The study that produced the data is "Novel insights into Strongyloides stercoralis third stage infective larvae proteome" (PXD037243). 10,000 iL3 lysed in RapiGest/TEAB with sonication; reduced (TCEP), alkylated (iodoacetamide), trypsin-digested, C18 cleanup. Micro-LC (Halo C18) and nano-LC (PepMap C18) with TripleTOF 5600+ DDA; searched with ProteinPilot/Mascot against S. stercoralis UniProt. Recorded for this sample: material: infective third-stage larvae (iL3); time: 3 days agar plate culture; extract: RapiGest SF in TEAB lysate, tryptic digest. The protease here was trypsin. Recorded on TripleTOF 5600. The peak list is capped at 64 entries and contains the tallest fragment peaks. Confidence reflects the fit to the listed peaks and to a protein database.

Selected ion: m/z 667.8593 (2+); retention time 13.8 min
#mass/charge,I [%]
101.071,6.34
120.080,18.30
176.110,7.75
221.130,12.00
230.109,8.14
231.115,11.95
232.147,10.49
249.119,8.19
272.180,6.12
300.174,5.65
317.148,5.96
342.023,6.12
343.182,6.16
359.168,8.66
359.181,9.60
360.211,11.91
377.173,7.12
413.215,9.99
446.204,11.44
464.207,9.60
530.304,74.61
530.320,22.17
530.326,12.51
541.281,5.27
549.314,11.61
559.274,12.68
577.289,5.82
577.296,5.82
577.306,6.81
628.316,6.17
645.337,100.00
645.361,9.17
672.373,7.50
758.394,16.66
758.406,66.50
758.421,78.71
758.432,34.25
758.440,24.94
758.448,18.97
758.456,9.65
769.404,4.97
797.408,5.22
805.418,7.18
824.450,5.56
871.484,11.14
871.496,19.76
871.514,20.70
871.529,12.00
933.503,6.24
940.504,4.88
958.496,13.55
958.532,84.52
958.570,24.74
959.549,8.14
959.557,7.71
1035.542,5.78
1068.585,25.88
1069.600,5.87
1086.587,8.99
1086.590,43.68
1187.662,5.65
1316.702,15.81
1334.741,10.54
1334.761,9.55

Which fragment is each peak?
101.07 is immonium Q, 120.08 is immonium F, 221.13 is a(2), 231.12 is b(2)-H2O, 249.12 is b(2), 317.15 is int. TQS, 359.17 is b(3)-H2O, 446.20 is b(4)-H2O, 464.21 is b(4), 530.30 is y(5), 577.30 is b(5), 628.32 is y(6)-NH3, 645.34 is y(6), 672.37 is b(6)-H2O, 758.42 is y(7), 805.42 is b(7), 871.50 is y(8), 940.50 is y(9)-H2O, 958.50 is b(9)-NH3, 958.53 is y(9), 1068.59 is y(10)-H2O, 1086.59 is y(10)

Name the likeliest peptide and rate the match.
FTQSLIDGLQGR (high, 99%)

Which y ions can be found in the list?
y5, y6, y7, y8, y9 and y10.

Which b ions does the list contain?
b2, b4, b5 and b7.

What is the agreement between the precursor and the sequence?
The m/z should be 667.8568 in theory, so the error is +3.8 ppm.